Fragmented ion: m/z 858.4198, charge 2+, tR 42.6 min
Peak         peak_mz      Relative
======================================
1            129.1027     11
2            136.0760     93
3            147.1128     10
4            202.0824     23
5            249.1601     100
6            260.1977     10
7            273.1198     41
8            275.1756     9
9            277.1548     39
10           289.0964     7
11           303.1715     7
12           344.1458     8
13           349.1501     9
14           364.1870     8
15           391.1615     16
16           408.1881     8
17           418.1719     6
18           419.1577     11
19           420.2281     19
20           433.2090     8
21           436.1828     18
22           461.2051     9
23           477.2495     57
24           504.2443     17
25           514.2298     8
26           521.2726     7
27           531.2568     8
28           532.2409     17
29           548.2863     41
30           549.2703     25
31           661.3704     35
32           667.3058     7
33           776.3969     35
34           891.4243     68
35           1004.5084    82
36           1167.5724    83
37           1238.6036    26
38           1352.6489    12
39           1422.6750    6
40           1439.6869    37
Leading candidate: LYSNAYLN(deam)DLAGC(cam)IK, 99%
Precursor error: +0.8 ppm
Backbone bonds with an ion: 13 of 14
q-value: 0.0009
Source protein: Aldehyde dehydrogenase 1A1 (ALDH1A1, P00352)
Protein positions: 114-128
Protein's organism: Homo sapiens
Order not fixed by the main ion series: L1-Y2
Marked peaks: y1 = 147.1128; y2 = 260.1977; y3 = 420.2281; y4 = 477.2495; y5 = 548.2863; y6 = 661.3704; y7 = 776.3969; y8 = 891.4243; y9 = 1004.5084; y10 = 1167.5724; y11 = 1238.6036; y12 = 1352.6489; y13 = 1439.6869; b2 = 277.1548; b3 = 364.1870; b5 = 549.2703; y1-H2O = 129.1027; b4-NH3 = 461.2051; b5-H2O = 531.2568; b5-NH3 = 532.2409; a2 = 249.1601; a5 = 521.2726; internal-SN = 202.0824; internal-SNA = 273.1198; internal-AGC(cam) = 289.0964; internal-LN(deam)D = 344.1458; internal-NAY = 349.1501; internal-YSNA = 436.1828; immonium Y = 136.0760

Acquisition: The sample derives from Homo sapiens. Experimental condition: material: lens fiber cells; extract: urea-insoluble fraction. The digestion used trypsin. Fragmentation by HCD; spectra measured on Q Exactive.